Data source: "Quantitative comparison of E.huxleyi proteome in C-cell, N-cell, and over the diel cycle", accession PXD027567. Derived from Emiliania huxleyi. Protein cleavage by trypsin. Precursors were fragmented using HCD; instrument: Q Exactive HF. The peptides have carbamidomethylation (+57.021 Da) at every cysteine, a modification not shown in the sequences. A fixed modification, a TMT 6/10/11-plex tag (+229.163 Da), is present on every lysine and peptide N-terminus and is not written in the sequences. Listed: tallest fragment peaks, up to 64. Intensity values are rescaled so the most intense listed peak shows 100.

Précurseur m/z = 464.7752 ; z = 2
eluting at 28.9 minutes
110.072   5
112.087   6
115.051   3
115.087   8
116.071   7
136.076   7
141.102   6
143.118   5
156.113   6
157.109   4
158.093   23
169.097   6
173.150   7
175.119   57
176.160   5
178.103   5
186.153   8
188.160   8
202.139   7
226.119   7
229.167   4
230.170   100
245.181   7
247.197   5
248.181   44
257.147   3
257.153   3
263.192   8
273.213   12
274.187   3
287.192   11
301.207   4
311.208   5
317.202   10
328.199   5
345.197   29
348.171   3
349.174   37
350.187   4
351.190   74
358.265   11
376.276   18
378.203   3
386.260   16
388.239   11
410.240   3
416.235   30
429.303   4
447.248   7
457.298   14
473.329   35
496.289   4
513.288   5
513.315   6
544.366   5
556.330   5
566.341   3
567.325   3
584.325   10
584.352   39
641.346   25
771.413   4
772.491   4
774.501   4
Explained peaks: [(175.12, "y1 +R"), (513.32, "y5"), (584.35, "y6 +A"), (345.20, "b1 +D"), (416.24, "b2 +A"), (513.29, "b3 +P"), (584.33, "b4 +A"), (641.35, "b5 +G"), (157.11, "y1-H2O"), (158.09, "y1-NH3"), (328.20, "y3-NH3"), (496.29, "y5-NH3"), (567.33, "y6-NH3"), (317.20, "a1"), (388.24, "a2"), (556.33, "a4"), (226.12, "int. PAG"), (112.09, "imm(R-NH3)"), (230.17, "whole tag")]
Shortlist:
#1 DAPAGLR - 0.99
Chemical formula: C37[13C]4H70N11[15N]O12
Matched intensity: 46%
Bond coverage: 6 of 6
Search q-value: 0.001
Stretches of unproven order: none